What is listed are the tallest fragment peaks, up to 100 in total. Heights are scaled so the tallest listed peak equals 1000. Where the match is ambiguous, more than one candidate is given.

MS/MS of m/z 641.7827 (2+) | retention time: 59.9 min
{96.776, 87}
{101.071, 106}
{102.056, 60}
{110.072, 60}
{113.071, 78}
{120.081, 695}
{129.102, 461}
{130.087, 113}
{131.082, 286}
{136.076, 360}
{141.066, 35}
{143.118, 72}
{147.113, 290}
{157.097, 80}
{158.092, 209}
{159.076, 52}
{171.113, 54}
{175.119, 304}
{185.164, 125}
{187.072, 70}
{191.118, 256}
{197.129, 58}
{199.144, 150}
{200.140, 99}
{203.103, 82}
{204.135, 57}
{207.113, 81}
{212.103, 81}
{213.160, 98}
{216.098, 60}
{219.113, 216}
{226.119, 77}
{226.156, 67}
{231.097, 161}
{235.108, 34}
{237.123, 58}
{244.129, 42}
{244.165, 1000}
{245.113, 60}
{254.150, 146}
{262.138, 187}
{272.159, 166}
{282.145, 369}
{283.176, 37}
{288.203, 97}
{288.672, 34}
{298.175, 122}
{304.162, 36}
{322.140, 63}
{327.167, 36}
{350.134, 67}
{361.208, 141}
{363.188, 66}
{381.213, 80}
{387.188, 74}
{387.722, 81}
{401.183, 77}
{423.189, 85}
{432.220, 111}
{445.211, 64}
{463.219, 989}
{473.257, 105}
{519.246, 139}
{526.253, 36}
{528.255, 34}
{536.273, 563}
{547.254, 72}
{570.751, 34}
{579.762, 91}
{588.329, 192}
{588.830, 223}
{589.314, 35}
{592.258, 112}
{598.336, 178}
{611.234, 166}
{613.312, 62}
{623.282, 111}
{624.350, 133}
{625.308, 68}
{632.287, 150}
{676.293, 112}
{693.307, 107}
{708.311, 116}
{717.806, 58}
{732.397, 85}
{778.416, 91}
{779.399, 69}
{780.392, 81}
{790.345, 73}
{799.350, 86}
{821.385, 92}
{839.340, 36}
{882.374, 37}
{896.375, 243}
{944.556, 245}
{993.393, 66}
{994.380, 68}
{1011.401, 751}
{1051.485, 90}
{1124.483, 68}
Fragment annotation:
immonium E: 102.056
y1-H2O: 129.102
y1-NH3: 130.087
a1: 131.082
immonium Y: 136.076
y1: 147.113
b1: 159.076
y2-NH3: 244.129
a2: 244.165
b2-H2O: 254.150
b2: 272.159
int. GYE: 350.134
b3: 387.188
y4: 432.220
y5: 547.254
y6: 676.293
y8: 896.375
y9-H2O: 993.393
y9-NH3: 994.380
y9: 1011.401
y10: 1124.483
Proposed peptide: (+57.02)-TIDGYEDNGNK (prob. 70%)

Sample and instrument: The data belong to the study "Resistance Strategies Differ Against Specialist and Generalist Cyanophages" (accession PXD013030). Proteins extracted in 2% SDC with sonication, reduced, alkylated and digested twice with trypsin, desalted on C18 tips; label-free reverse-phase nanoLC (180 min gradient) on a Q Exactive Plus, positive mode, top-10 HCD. Experimental condition: organism: Synechococcus; treatment: cyanophage infection. Enzyme: trypsin. The spectra were recorded with HCD fragmentation.